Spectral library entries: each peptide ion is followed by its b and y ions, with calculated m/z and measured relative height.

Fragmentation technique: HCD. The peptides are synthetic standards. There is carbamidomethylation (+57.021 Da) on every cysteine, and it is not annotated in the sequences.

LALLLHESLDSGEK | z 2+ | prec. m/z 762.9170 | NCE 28
Mz 147.113 Int 3503 [y1] | Mz 185.128 Int 2303 [b2] | Mz 298.213 Int 5659 [b3] | Mz 333.177 Int 836 [y3] | Mz 411.297 Int 4749 [b4] | Mz 420.209 Int 4558 [y4] | Mz 501.230 Int 2639 [y9²⁺] | Mz 524.381 Int 1368 [b5] |
Mz 535.236 Int 1164 [y5] | Mz 553.316 Int 790 [b10²⁺] | Mz 557.772 Int 1510 [y10²⁺] | Mz 614.314 Int 2490 [y11²⁺] | Mz 648.320 Int 835 [y6] | Mz 661.440 Int 1851 [b6] | Mz 670.856 Int 4565 [y12²⁺] | Mz 735.352 Int 2891 [y7] |
Mz 790.482 Int 1554 [b7] | Mz 864.395 Int 3665 [y8] | Mz 1001.453 Int 10000 [y9] | Mz 1105.625 Int 1954 [b10] | Mz 1114.537 Int 5161 [y10] | Mz 1227.622 Int 2328 [y11] | Mz 1378.721 Int 1621 [b13]

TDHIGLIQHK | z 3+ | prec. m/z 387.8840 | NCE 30
Mz 147.113 Int 3777 [y1] | Mz 217.082 Int 1863 [b2] | Mz 263.161 Int 3909 [y4²⁺] | Mz 284.172 Int 7202 [y2] | Mz 319.703 Int 737 [y5²⁺] | Mz 348.214 Int 1339 [y6²⁺] | Mz 354.141 Int 5718 [b3] | Mz 404.756 Int 1201 [y7²⁺] |
Mz 412.230 Int 6338 [y3] | Mz 467.225 Int 1899 [b4] | Mz 473.285 Int 5605 [y8²⁺] | Mz 524.246 Int 10000 [b5] | Mz 525.314 Int 6538 [y4] | Mz 530.799 Int 5508 [y9²⁺] | Mz 637.330 Int 8940 [b6] | Mz 695.420 Int 5908 [y6] |
Mz 750.414 Int 682 [b7] | Mz 808.504 Int 2338 [y7]

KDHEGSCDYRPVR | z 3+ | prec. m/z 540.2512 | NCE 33
Mz 175.119 Int 561 [y1] | Mz 186.124 Int 33 [y3²⁺] | Mz 244.129 Int 394 [b2] | Mz 264.174 Int 53 [y4²⁺] | Mz 345.706 Int 10000 [y5²⁺] | Mz 371.240 Int 708 [y3] | Mz 381.188 Int 340 [b3] | Mz 403.219 Int 58 [y6²⁺] |
Mz 407.661 Int 41 [b7²⁺] | Mz 465.175 Int 46 [b8²⁺] | Mz 483.235 Int 53 [y7²⁺] | Mz 510.231 Int 254 [b4] | Mz 526.751 Int 178 [y8²⁺] | Mz 555.261 Int 2632 [y9²⁺] | Mz 567.252 Int 74 [b5] | Mz 619.783 Int 2661 [y10²⁺] |
Mz 624.757 Int 78 [b10²⁺] | Mz 654.284 Int 75 [b6] | Mz 688.312 Int 3232 [y11²⁺] | Mz 690.405 Int 359 [y5] | Mz 722.817 Int 114 [b12²⁺] | Mz 745.826 Int 2283 [y12²⁺] | Mz 814.315 Int 44 [b7] | Mz 929.342 Int 1387 [b8] |
Mz 1109.516 Int 41 [y9] | Mz 1238.558 Int 44 [y10]

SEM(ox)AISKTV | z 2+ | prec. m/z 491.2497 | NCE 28
Mz 118.086 Int 2612 [y1] | Mz 217.082 Int 9629 [b2] | Mz 219.134 Int 5439 [y2] | Mz 274.176 Int 147 [y5²⁺] | Mz 347.229 Int 3052 [y3] | Mz 364.117 Int 5537 [b3] | Mz 382.186 Int 467 [b7²⁺] | Mz 383.212 Int 9360 [y7²⁺] |
Mz 432.710 Int 1538 [b8²⁺] | Mz 434.261 Int 10000 [y4] | Mz 435.154 Int 7773 [b4] | Mz 447.734 Int 587 [y8²⁺] | Mz 547.345 Int 5479 [y5] | Mz 548.238 Int 2930 [b5] | Mz 618.382 Int 9219 [y6] | Mz 635.271 Int 1477 [b6] |
Mz 763.365 Int 695 [b7] | Mz 765.417 Int 9824 [y7] | Mz 864.413 Int 2461 [b8] | Mz 894.460 Int 126 [y8]

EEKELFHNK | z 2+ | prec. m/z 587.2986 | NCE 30
Mz 147.113 Int 5654 [y1] | Mz 261.156 Int 10000 [y2] | Mz 398.215 Int 5908 [y3] | Mz 458.256 Int 7979 [y7²⁺] | Mz 514.246 Int 2058 [b8²⁺] | Mz 545.283 Int 7539 [y4] | Mz 658.367 Int 8154 [y5] | Mz 787.410 Int 6299 [y6] |
Mz 915.505 Int 5308 [y7] | Mz 1027.484 Int 2185 [b8]

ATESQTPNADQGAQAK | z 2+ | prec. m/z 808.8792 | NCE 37
Mz 147.113 Int 685 [y1] | Mz 173.092 Int 2252 [b2] | Mz 218.150 Int 1448 [y2] | Mz 302.135 Int 861 [b3] | Mz 346.208 Int 1108 [y3] | Mz 389.167 Int 878 [b4] | Mz 417.246 Int 1147 [y4] | Mz 474.267 Int 3198 [y5] |
Mz 500.246 Int 914 [y10²⁺] | Mz 517.225 Int 443 [b5] | Mz 550.770 Int 210 [y11²⁺] | Mz 602.326 Int 2900 [y6] | Mz 618.273 Int 562 [b6] | Mz 717.353 Int 1938 [y7] | Mz 773.361 Int 43 [y15²⁺] | Mz 788.390 Int 1727 [y8] |
Mz 902.433 Int 1310 [y9] | Mz 999.485 Int 10000 [y10] | Mz 1100.533 Int 1970 [y11] | Mz 1228.592 Int 141 [y12] | Mz 1315.624 Int 363 [y13]

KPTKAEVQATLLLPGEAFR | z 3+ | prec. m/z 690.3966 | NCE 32
Mz 175.119 Int 857 [y1] | Mz 226.155 Int 424 [b2] | Mz 327.203 Int 308 [b3] | Mz 338.674 Int 1796 [y6²⁺] | Mz 393.224 Int 359 [y3] | Mz 441.756 Int 190 [b8²⁺] | Mz 477.274 Int 192 [b9²⁺] | Mz 522.267 Int 315 [y4] |
Mz 527.798 Int 704 [b10²⁺] | Mz 579.289 Int 1085 [y5] | Mz 584.340 Int 1272 [b11²⁺] | Mz 640.882 Int 556 [b12²⁺] | Mz 655.377 Int 271 [b6] | Mz 676.341 Int 10000 [y6] | Mz 754.446 Int 520 [b7] | Mz 789.425 Int 2769 [y7] |
Mz 882.504 Int 407 [b8] | Mz 902.509 Int 1951 [y8] | Mz 1015.594 Int 758 [y9] | Mz 1054.589 Int 324 [b10] | Mz 1116.641 Int 310 [y10] | Mz 1167.673 Int 332 [b11] | Mz 1187.678 Int 305 [y11] | Mz 1280.757 Int 434 [b12] |
Mz 1393.841 Int 209 [b13]

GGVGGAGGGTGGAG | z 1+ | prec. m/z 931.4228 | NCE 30
Mz 328.162 Int 1554 [b5] | Mz 362.167 Int 2280 [y5] | Mz 399.199 Int 1589 [b6] | Mz 419.188 Int 2253 [y6] | Mz 476.210 Int 2458 [y7] | Mz 513.242 Int 2549 [b8] | Mz 533.231 Int 10000 [y8] | Mz 570.263 Int 1802 [b9] |
Mz 604.269 Int 2966 [y9] | Mz 671.311 Int 2062 [b10] | Mz 718.311 Int 5479 [y11] | Mz 856.391 Int 3008 [b13]

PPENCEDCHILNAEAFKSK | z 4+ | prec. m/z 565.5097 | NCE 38
Mz 147.113 Int 2474 [y1] | Mz 195.113 Int 409 [b2] | Mz 234.145 Int 3647 [y2] | Mz 255.158 Int 744 [y4²⁺] | Mz 290.676 Int 1299 [y5²⁺] | Mz 324.155 Int 403 [b3] | Mz 355.198 Int 318 [y6²⁺] | Mz 362.240 Int 2974 [y3] |
Mz 438.198 Int 933 [b4] | Mz 509.308 Int 3433 [y4] | Mz 570.198 Int 10000 [b9²⁺] | Mz 580.345 Int 7183 [y5] | Mz 598.229 Int 558 [b5] | Mz 626.740 Int 3918 [b10²⁺] | Mz 629.351 Int 336 [y11²⁺] | Mz 683.282 Int 2379 [b11²⁺] |
Mz 709.388 Int 1567 [y6] | Mz 727.272 Int 849 [b6] | Mz 740.303 Int 3398 [b12²⁺] | Mz 775.822 Int 1517 [b13²⁺] | Mz 780.425 Int 489 [y7] | Mz 842.299 Int 1757 [b7] | Mz 894.468 Int 936 [y8] | Mz 1002.329 Int 2144 [b8] |
Mz 1007.552 Int 536 [y9] | Mz 1139.388 Int 1115 [b9]

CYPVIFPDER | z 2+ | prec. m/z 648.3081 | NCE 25
Mz 175.119 Int 81 [y1] | Mz 304.162 Int 1177 [y2] | Mz 324.101 Int 2688 [b2] | Mz 421.154 Int 298 [b3] | Mz 486.761 Int 6958 [y8²⁺] | Mz 516.241 Int 1307 [y4] | Mz 520.222 Int 395 [b4] | Mz 568.293 Int 299 [y9²⁺] |
Mz 633.307 Int 588 [b5] | Mz 663.310 Int 2336 [y5] | Mz 776.394 Int 2561 [y6] | Mz 780.375 Int 254 [b6] | Mz 875.462 Int 670 [y7] | Mz 972.515 Int 10000 [y8]

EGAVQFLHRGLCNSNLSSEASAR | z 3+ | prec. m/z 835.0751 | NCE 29
Mz 175.119 Int 1334 [y1] | Mz 187.071 Int 2018 [b2] | Mz 258.108 Int 6665 [b3] | Mz 357.177 Int 1571 [b4] | Mz 404.225 Int 2189 [y4] | Mz 485.235 Int 1037 [b5] | Mz 519.778 Int 1164 [b9²⁺] | Mz 604.830 Int 768 [b11²⁺] |
Mz 620.300 Int 2113 [y6] | Mz 632.304 Int 1152 [b6] | Mz 684.846 Int 1254 [b12²⁺] | Mz 707.332 Int 6548 [y7] | Mz 741.867 Int 948 [b13²⁺] | Mz 745.388 Int 1160 [b7] | Mz 785.383 Int 1311 [b14²⁺] | Mz 811.389 Int 4900 [y15²⁺] |
Mz 820.416 Int 3171 [y8] | Mz 842.405 Int 1848 [b15²⁺] | Mz 879.919 Int 7393 [y16²⁺] | Mz 882.447 Int 755 [b8] | Mz 898.947 Int 1154 [b16²⁺] | Mz 934.459 Int 2205 [y9] | Mz 936.461 Int 6250 [y17²⁺] | Mz 942.463 Int 1208 [b17²⁺] |
Mz 1009.995 Int 10000 [y18²⁺] | Mz 1021.491 Int 2373 [y10] | Mz 1038.548 Int 811 [b9] | Mz 1050.500 Int 709 [b19²⁺] | Mz 1074.024 Int 9585 [y19²⁺] | Mz 1123.558 Int 1816 [y20²⁺] | Mz 1135.534 Int 1232 [y11] | Mz 1159.077 Int 636 [y21²⁺] |
Mz 1295.564 Int 1401 [y12] | Mz 1465.670 Int 642 [y14]